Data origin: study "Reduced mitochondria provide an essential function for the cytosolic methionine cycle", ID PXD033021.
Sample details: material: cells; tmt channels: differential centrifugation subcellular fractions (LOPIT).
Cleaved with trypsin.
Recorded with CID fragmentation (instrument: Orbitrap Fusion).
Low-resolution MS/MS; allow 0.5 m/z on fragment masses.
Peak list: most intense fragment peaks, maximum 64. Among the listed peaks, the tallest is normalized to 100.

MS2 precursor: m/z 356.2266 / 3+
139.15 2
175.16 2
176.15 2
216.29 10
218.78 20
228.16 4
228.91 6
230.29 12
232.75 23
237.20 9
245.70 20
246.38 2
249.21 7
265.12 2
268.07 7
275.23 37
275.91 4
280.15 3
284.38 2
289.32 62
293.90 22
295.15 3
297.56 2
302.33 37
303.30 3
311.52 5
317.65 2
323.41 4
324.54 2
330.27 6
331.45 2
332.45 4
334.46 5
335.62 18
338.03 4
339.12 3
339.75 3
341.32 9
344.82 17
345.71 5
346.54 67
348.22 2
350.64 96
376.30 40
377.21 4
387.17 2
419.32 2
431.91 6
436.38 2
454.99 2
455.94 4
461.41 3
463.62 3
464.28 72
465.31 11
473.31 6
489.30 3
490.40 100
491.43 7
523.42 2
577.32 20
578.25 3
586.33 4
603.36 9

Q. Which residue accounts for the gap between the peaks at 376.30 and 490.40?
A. A gap of 114.10 fits asparagine (N), residue mass 114.04.

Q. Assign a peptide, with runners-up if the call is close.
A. RHGLLNK(tmt) (95%)

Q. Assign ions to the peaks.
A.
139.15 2 none
175.16 2 none
176.15 2 none
216.29 10 none
218.78 20 none
228.16 4 none
228.91 6 none
230.29 12 none
232.75 23 b(4)++
237.20 9 none
245.70 20 y(2)++
246.38 2 none
249.21 7 none
265.12 2 none
268.07 7 none
275.23 37 none
275.91 4 none
280.15 3 none
284.38 2 none
289.32 62 b(5)++
293.90 22 none
295.15 3 none
297.56 2 none
302.33 37 y(3)++
303.30 3 none
311.52 5 none
317.65 2 none
323.41 4 none
324.54 2 none
330.27 6 none
331.45 2 none
332.45 4 none
334.46 5 none
335.62 18 none
338.03 4 none
339.12 3 none
339.75 3 none
341.32 9 none
344.82 17 none
345.71 5 none
346.54 67 b(6)++
348.22 2 none
350.64 96 none
376.30 40 y(1)
377.21 4 y(1) iso1
387.17 2 none
419.32 2 none
431.91 6 none
436.38 2 none
454.99 2 none
455.94 4 none
461.41 3 none
463.62 3 none
464.28 72 b(4)
465.31 11 b(4) iso1
473.31 6 none
489.30 3 none
490.40 100 y(2)
491.43 7 y(2) iso1
523.42 2 none
577.32 20 b(5)
578.25 3 b(5) iso1
586.33 4 none
603.36 9 y(3)